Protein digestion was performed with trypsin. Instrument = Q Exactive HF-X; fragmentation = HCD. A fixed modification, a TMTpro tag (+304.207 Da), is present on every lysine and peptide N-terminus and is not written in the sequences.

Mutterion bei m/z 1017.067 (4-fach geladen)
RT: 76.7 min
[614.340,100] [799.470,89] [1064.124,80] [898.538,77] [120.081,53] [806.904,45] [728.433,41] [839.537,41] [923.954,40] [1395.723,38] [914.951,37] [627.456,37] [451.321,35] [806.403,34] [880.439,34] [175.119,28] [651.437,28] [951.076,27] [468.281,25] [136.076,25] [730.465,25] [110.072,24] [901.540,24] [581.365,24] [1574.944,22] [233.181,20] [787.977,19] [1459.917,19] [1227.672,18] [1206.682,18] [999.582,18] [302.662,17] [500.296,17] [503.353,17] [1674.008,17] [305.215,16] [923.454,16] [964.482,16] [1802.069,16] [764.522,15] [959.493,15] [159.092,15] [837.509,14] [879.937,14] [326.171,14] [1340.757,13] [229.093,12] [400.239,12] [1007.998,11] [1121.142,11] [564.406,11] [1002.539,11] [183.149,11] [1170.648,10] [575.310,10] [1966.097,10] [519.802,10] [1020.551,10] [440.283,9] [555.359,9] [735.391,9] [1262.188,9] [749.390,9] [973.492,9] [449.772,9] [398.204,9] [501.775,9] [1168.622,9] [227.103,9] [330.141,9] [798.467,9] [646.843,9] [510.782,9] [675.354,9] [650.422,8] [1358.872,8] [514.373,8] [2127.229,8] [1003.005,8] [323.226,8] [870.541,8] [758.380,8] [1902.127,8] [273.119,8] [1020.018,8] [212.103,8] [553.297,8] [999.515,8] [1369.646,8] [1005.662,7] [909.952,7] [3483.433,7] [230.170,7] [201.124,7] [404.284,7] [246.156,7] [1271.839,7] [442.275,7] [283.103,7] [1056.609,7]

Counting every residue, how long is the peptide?
Residue count: 32.

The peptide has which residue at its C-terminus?
That is arginine (R).

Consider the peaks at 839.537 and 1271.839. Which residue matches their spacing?
The gap is 432.302, which matches lysine (K) with a TMTpro tag, residue mass 432.302.

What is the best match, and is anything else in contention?
YLFAVTGNGLANQGNNPEVQVDTSKPDILILR
Match probability: 99%

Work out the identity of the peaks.
799.470 → b4
1064.124 → y16++
898.538 → b5
120.081 → immonium F
728.433 → b3
839.537 → y7
627.456 → y5
175.119 → y1
951.076 → y14++
468.281 → b1
136.076 → immonium Y
730.465 → y10++
901.540 → y13++
581.365 → b2
1574.944 → y11
787.977 → y11++
1459.917 → y10
1227.672 → b9
1206.682 → y19++
999.582 → b6
1674.008 → y12
305.215 → tag ion
1802.069 → y13
837.509 → y12++
326.171 → internal-PEV
1340.757 → b10
229.093 → internal-NN
1121.142 → y17++
1170.648 → b8
440.283 → a1
1262.188 → y20-NH3++
227.103 → internal-PE
330.141 → internal-TGNG
1358.872 → y9
514.373 → y4
2127.229 → y16
870.541 → a5
273.119 → internal-TGN
212.103 → internal-NP
553.297 → internal-PEVQV
201.124 → internal-VT
1271.839 → y8
1056.609 → b7

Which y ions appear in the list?
y1, y4, y5, y7, y8, y9, y10, y11, y12, y13, y14, y16, y17 and y19.

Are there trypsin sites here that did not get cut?
Zero.

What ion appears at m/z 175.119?
m/z 175.119 represents y1, namely the last residue (R), charge 1+.

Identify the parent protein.
Glypican-4 (Gpc4, P51655), residues 432 to 463.